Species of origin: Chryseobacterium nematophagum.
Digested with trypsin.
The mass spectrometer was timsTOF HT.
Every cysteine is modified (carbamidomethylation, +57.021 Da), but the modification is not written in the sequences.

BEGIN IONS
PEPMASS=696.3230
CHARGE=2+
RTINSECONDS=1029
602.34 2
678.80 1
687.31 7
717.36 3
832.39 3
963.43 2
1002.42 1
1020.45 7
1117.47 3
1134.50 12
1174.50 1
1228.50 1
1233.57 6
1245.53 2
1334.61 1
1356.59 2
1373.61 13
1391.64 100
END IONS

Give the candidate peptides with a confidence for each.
{"GTVNGMDDRNNAK": "99%"}

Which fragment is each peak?
y5 (602.34) | parent-H2O²⁺ (687.31) | y6 (717.36) | y7 (832.39) | y8 (963.43) | y9 (1020.45) | y10-NH3 (1117.47) | y10 (1134.50) | b11 (1174.50) | b12-NH3 (1228.50) | y11 (1233.57) | b12 (1245.53) | y12 (1334.61) | parent (1391.64)